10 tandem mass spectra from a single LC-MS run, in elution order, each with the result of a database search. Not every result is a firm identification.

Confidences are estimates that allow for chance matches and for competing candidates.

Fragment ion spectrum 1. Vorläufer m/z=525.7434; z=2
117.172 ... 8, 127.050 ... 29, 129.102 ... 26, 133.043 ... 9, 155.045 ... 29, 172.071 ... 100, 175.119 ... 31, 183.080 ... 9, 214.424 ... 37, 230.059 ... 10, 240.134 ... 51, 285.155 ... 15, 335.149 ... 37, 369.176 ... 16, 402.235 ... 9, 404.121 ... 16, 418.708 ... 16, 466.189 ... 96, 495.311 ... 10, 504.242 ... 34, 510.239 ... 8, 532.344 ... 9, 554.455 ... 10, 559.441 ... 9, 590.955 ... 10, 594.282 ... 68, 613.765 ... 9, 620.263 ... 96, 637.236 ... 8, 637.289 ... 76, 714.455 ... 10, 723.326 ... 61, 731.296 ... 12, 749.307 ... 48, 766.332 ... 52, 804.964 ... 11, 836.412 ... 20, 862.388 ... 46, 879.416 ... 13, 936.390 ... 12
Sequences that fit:
- GNLEK[Carbamyl]MC[Carbamidomethyl]R (confidence 90%)
Peak labels: 133.04 [imm C(cam)], 155.05 [b2-NH3], 172.07 [b2], 175.12 [y1], 285.16 [b3], 335.15 [y2], 466.19 [y3], 620.26 [y4-NH3], 637.29 [y4], 749.31 [y5-NH3], 766.33 [y5], 862.39 [y6-NH3], 879.42 [y6]

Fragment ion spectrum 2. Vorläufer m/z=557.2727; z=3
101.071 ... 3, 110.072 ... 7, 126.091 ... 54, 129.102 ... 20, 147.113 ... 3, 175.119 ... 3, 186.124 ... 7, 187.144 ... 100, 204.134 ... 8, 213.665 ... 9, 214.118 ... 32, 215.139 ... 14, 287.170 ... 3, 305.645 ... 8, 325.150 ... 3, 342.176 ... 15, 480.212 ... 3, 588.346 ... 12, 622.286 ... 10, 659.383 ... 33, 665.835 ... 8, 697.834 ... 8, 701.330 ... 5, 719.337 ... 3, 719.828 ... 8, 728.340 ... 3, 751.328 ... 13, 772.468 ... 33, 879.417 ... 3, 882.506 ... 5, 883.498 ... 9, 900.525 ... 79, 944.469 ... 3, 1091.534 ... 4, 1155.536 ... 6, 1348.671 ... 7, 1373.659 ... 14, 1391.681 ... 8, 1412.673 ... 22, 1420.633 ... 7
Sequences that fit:
- TIEK[Acetyl]FEKEAAEM[Oxidation]GK isolated at M+1 (confidence 90%)
Peak labels: 126.09 [imm K(ac)-NH3], 129.10 [y1-H2O], 147.11 [y1], 186.12 [y2-H2O], 187.14 [a2], 204.13 [y2], 215.14 [b2], 287.17 [y3-CH4SO], 480.21 [y4], 622.29 [y6], 719.34 [y12-NH3++], 751.33 [y7], 879.42 [y8], 944.47 [y9-CH4SO], 1091.53 [y10-CH4SO], 1155.54 [y10]

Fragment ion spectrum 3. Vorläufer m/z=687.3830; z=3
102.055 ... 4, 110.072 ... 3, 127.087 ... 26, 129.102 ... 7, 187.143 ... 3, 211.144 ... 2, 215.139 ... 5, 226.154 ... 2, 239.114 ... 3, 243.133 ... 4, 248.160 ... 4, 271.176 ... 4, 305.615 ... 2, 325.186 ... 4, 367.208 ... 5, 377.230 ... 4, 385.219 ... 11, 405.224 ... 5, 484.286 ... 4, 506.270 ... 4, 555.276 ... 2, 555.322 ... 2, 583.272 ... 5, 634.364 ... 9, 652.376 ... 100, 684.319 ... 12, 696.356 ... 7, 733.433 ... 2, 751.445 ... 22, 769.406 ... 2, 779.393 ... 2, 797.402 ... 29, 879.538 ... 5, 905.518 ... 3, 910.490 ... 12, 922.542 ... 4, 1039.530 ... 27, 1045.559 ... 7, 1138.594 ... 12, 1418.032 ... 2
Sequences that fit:
- TPVQEEIIEVK[Acetyl]VPAVHTK isolated at M+1 (confidence 99%)
Peak labels: 102.06 [imm E], 110.07 [imm H], 129.10 [y1-H2O], 215.14 [int. EI-CO], 239.11 [int. HT], 243.13 [int. EI], 248.16 [y2], 325.19 [int. PVQ], 367.21 [y3-H2O], 385.22 [y3], 405.22 [int. PAVH], 484.29 [y4], 506.27 [int. PAVHT], 555.28 [b5], 555.32 [y5], 583.27 [int. PVQEE], 634.36 [y6-H2O], 652.38 [y6], 684.32 [b6], 696.36 [int. PVQEEI], 733.43 [y7-H2O], 751.45 [y7], 769.41 [a7], 779.39 [b7-H2O], 797.40 [b7], 910.49 [b8], 1039.53 [b9], 1138.59 [b10]

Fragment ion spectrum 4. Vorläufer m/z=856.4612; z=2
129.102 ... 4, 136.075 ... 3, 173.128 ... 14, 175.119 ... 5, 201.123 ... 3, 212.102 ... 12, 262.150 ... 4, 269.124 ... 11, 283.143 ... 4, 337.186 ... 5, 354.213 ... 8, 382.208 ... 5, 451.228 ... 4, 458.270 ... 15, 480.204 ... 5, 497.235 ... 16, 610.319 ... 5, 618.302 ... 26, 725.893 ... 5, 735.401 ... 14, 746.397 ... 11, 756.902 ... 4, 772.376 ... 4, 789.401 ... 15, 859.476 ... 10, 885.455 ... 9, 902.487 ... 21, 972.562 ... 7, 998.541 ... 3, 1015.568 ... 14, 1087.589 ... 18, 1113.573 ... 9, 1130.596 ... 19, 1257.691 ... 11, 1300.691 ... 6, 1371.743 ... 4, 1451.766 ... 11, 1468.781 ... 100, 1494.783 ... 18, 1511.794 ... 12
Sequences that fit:
- TVPNGLDILK[Carbamyl]C[Carbamidomethyl]PVSR (confidence 90%)
Peak labels: 173.13 [a2], 175.12 [y1], 201.12 [b2], 212.10 [int. PN], 262.15 [y2], 269.12 [int. PNG], 382.21 [int. PNGL], 451.23 [b5-H2O], 458.27 [y4], 497.24 [int. PNGLD], 610.32 [int. PNGLDI], 618.30 [y5], 725.89 [b13++], 772.38 [y6-NH3], 789.40 [y6], 885.46 [y7-NH3], 902.49 [y7], 998.54 [y8-NH3], 1015.57 [y8], 1113.57 [y9-NH3], 1130.60 [y9], 1300.69 [y11], 1511.79 [y13]

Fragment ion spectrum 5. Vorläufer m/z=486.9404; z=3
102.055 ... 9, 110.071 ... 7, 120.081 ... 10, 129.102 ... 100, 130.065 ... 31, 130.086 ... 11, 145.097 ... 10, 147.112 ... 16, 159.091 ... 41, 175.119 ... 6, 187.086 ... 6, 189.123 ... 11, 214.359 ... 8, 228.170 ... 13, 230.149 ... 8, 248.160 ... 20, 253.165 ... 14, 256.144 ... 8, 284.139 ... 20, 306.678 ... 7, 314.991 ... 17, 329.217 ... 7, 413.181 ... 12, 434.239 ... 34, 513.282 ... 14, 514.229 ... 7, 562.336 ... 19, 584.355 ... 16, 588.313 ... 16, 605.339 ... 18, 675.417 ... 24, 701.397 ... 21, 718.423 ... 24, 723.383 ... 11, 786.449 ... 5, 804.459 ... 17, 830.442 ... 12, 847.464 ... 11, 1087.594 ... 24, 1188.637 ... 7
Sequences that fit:
- VKTPWELK[Carbamyl]WTK (confidence 80%)
- VK[Carbamyl]TPWELKWTK (confidence 5%)
- other (confidence 15%)
Same sequence; the site is what is uncertain.
Peak labels, assuming the first: 102.06 [imm E], 129.10 [y1-H2O], 130.09 [y1-NH3], 147.11 [y1], 159.09 [imm W], 228.17 [b2], 230.15 [y2-H2O], 248.16 [y2], 256.14 [int. PW-CO], 284.14 [int. PW], 306.68 [b5++], 329.22 [b3], 413.18 [int. PWE], 434.24 [y3], 513.28 [int. KTPW], 514.23 [int. TPWE], 588.31 [y4-NH3], 605.34 [y4], 701.40 [y5-NH3], 718.42 [y5], 723.38 [b6-H2O], 830.44 [y6-NH3], 847.46 [y6]

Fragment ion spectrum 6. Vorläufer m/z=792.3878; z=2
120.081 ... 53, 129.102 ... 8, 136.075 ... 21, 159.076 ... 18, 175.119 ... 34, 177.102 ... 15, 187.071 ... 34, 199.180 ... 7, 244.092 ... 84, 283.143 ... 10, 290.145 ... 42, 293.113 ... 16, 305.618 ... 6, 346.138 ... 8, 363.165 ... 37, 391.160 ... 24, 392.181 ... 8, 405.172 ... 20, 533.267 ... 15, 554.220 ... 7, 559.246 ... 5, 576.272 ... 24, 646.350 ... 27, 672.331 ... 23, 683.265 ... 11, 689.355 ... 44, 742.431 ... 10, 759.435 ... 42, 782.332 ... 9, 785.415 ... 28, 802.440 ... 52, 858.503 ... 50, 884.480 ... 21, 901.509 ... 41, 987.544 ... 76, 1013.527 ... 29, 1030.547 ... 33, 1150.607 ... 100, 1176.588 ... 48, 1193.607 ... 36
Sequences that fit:
- DAGFYEVILK[Carbamyl]DDR (confidence 90%)
Peak labels: 120.08 [imm F], 136.08 [imm Y], 159.08 [a2], 175.12 [y1], 187.07 [b2], 244.09 [b3], 290.15 [y2], 293.11 [int. YE], 363.17 [a4], 391.16 [b4], 392.18 [int. YEV], 405.17 [y3], 554.22 [b5], 559.25 [y4-NH3], 576.27 [y4], 672.33 [y5-NH3], 683.27 [b6], 689.36 [y5], 782.33 [b7], 785.42 [y6-NH3], 802.44 [y6], 884.48 [y7-NH3], 901.51 [y7], 1013.53 [y8-NH3], 1030.55 [y8], 1176.59 [y9-NH3], 1193.61 [y9]

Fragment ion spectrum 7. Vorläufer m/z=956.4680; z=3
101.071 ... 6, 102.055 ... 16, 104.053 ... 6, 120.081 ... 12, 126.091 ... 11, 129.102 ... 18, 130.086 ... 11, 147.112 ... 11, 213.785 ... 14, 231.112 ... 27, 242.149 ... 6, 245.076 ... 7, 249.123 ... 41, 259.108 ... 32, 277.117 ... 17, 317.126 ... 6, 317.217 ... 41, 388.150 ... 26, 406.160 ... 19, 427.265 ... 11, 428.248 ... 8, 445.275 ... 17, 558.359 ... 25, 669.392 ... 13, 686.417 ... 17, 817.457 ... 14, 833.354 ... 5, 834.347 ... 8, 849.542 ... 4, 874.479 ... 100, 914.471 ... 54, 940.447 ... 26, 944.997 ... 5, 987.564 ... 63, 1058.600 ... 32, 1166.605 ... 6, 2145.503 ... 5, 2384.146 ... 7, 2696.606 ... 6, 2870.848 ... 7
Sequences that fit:
- EFEMSNLQSKIEDEQALGMQLQK[Acetyl]K isolated at M+1 (confidence 85%)
- other (confidence 15%)
Peak labels: 101.07 [imm Q], 102.06 [a1], 104.05 [imm M], 120.08 [imm F], 126.09 [imm K(ac)-NH3], 129.10 [y1-H2O], 130.09 [y1-NH3], 147.11 [y1], 242.15 [int. LQ], 245.08 [int. ED], 249.12 [a2], 259.11 [b2-H2O], 277.12 [b2], 317.13 [int. GMQ], 317.22 [y2], 388.15 [b3-H2O], 406.16 [b3], 427.27 [y3-H2O], 428.25 [y3-NH3], 445.28 [y3], 558.36 [y4], 669.39 [y5-NH3], 686.42 [y5], 817.46 [y6], 833.35 [b7-H2O], 874.48 [y7], 987.56 [y8], 1058.60 [y9]

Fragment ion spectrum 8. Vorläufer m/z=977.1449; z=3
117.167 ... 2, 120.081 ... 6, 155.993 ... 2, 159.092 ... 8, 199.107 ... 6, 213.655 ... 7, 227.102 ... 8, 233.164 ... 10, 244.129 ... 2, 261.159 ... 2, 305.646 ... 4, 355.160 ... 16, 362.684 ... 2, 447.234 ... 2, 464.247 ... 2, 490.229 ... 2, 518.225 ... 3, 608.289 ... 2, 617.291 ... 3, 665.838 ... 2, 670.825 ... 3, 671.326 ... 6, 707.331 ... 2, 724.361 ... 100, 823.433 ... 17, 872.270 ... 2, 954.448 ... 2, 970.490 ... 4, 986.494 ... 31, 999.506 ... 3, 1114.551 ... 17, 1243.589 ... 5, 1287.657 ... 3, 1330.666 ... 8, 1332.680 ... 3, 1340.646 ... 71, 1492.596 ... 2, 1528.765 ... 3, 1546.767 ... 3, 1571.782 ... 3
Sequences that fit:
- FIWTN[Deamidated]HK[Acetyl]FNVSATPEQYVPYSTTR (confidence 70%)
- FIWTNHK[Acetyl]FN[Deamidated]VSATPEQYVPYSTTR (confidence 15%)
- other (confidence 15%)
Peak labels, assuming the first: 120.08 [imm F], 159.09 [imm W], 199.11 [int. TP], 227.10 [int. PE], 233.16 [a2], 261.16 [b2], 305.65 [y5-NH3++], 355.16 [int. PEQ], 362.68 [y6++], 447.23 [b3], 464.25 [y4], 518.23 [int. PEQY], 617.29 [int. PEQYV], 665.84 [b10++], 670.83 [y11++], 707.33 [y6-NH3], 724.36 [y6], 823.43 [y7], 970.49 [b7], 986.49 [y8], 1114.55 [y9], 1243.59 [y10], 1330.67 [b10], 1340.65 [y11], 1571.78 [b13-H2O]

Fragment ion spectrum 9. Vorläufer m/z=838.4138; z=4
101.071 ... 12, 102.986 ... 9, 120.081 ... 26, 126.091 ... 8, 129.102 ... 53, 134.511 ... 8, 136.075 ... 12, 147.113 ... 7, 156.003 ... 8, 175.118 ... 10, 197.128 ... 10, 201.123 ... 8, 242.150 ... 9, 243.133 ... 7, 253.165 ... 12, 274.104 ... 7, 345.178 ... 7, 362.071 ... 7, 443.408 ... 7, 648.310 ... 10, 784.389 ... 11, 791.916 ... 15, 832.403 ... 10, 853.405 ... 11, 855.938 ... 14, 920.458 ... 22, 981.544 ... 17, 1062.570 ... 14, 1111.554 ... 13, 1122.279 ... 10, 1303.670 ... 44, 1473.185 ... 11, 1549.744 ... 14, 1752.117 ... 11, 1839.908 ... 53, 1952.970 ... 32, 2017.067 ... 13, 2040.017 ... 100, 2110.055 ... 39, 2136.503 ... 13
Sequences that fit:
- QIEQEK[Acetyl]SELQ[Deamidated]AALEEAEASLEHEEGKILR (confidence 15%)
- QIEQ[Deamidated]EK[Acetyl]SELQAALEEAEASLEHEEGKILR (confidence 15%)
- QIEQEK[Acetyl]SELQAALEEAEASLEHEEGKILR isolated at M+1 (confidence 15%)
- Q[Deamidated]IEQEK[Acetyl]SELQAALEEAEASLEHEEGKILR (confidence 10%)
- other (confidence 45%)
Either deamidation, or the instrument picked a heavier isotope.
Peak labels, assuming the first: 101.07 [a1], 126.09 [imm K(ac)-NH3], 175.12 [y1], 242.15 [b2], 855.94 [y15++], 920.46 [y16++], 981.54 [y8], 1839.91 [y16], 1952.97 [y17]

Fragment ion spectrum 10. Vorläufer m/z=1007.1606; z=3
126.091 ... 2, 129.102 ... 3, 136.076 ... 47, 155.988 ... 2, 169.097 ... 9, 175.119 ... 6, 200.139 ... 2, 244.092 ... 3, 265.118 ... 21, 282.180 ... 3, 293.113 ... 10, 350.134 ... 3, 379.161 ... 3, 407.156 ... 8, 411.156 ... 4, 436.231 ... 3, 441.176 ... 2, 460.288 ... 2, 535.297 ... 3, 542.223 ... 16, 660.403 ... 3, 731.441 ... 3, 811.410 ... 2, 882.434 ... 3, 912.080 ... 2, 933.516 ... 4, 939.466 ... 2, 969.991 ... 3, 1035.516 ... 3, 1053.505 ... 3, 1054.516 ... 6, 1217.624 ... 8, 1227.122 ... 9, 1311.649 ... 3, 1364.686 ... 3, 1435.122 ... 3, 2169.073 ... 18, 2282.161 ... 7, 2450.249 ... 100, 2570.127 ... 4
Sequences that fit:
- YEGGYPALTEVMNK[Carbamyl]LKENQEFVNFR (confidence 50%)
- YEGGYPALTEVMNKLK[Carbamyl]ENQEFVNFR (confidence 35%)
- other (confidence 15%)
Same sequence; the site is what is uncertain.
Peak labels, assuming the first: 136.08 [imm Y], 169.10 [int. PA], 175.12 [y1], 244.09 [int. EN], 265.12 [a2], 282.18 [int. PAL], 293.11 [b2], 350.13 [b3], 379.16 [a4], 407.16 [b4], 436.23 [y3], 535.30 [y4], 811.41 [y6], 939.47 [y7], 969.99 [y15++], 1053.51 [y8], 2169.07 [y17], 2282.16 [y18], 2450.25 [y20]

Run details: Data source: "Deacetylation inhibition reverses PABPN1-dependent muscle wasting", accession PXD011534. Species: Mus musculus. Conditions of this sample: genotype: PABPN1 knockdown (shRNA); extract: acetyl-lysine peptide enrichment. Proteins were digested with trypsin. Instrument used: Q Exactive.